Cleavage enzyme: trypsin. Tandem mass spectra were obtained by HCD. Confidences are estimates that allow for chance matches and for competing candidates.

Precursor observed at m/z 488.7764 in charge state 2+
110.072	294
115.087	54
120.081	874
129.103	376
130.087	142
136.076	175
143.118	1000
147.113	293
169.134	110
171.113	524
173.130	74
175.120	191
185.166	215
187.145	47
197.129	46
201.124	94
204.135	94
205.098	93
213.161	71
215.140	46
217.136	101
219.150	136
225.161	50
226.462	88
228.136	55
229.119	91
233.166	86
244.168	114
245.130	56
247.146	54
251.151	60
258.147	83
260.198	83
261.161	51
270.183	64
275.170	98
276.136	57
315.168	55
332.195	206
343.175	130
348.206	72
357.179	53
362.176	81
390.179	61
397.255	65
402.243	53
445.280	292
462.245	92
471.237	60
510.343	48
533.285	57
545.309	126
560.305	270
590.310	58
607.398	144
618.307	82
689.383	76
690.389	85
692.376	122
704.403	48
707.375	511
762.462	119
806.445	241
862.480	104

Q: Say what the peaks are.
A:
* 147.11 = y(1)
* 275.17 = y(2)
* 332.20 = y(3)
* 445.28 = y(4)
* 560.31 = y(5)
* 707.38 = y(6)
* 806.45 = y(7)
* 171.11 = b(2)
* 270.18 = b(3)
* 129.10 = y(1)-18
* 130.09 = y(1)-17
* 258.15 = y(2)-17
* 315.17 = y(3)-17
* 143.12 = a(2)
* 185.17 = internal LV-28
* 201.12 = internal DL-28
* 213.16 = internal LV
* 219.15 = internal VF-28
* 229.12 = internal DL
* 247.15 = internal VF
* 120.08 = Imm-F

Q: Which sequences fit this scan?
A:
1) GLVFDLGQK 0.99

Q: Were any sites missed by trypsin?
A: No missed sites.

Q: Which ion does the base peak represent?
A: The ion at m/z 143.118 is a(2), corresponding to the first 2 residues (GL), charge 1+, minus CO.

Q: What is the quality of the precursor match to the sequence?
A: Compared with the calculated m/z (488.7767), the error amounts to -0.7 ppm.

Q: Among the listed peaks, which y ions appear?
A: y1, y2, y3, y4, y5, y6 and y7.